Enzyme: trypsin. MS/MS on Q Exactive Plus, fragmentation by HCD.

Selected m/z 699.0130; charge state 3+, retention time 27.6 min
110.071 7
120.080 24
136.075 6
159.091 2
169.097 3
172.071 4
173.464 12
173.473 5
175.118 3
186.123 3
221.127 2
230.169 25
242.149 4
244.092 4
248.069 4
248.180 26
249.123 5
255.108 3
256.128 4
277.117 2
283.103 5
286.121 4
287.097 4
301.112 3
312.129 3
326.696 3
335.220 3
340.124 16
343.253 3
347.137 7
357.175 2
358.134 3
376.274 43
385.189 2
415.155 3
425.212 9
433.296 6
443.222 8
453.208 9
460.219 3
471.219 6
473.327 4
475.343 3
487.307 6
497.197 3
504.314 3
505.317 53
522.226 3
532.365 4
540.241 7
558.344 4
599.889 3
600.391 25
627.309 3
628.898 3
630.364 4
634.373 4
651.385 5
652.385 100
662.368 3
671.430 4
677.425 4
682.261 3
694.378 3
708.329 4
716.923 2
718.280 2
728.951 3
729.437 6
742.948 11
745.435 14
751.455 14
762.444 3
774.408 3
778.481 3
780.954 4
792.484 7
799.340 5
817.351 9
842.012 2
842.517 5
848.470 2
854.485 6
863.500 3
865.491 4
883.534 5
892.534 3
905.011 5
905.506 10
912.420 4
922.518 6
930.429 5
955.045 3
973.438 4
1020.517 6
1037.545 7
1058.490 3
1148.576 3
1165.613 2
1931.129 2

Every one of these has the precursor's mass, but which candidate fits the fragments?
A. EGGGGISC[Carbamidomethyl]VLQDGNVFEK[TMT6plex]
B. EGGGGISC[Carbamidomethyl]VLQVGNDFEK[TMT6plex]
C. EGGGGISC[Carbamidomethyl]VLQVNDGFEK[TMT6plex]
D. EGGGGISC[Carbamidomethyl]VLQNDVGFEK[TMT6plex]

A. Looking at matched b and y ions, we get 17 for A, 14 for B, 14 for C and 14 for D.

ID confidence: 99%
Explained peaks:
376.274  y1
505.317  y2
652.385  y3
326.696  y3(2+)
751.455  y4
865.491  y5
922.518  y6
1037.545  y7
1165.613  y8
244.092  b3
301.112  b4
358.134  b5
471.219  b6
718.280  b8
817.351  b9
930.429  b10
1058.490  b11
487.307  y2-18
634.373  y3-18
848.470  y5-17
1020.517  y7-17
1148.576  y8-17
283.103  b4-18
340.124  b5-18
453.208  b6-18
540.241  b7-18
799.340  b9-18
912.420  b10-18
443.222  a6
172.071  int(GN)
242.149  int(LQ)
248.069  int(SC[Carbamidomethyl])
249.123  int(FE-28)
277.117  int(FE)
287.097  int(DGN)
347.137  int(SC[Carbamidomethyl]V)
357.175  int(LQD)
415.155  int(QDGN)
460.219  int(ISC[Carbamidomethyl]V)
120.080  imm. F
230.169  intact tag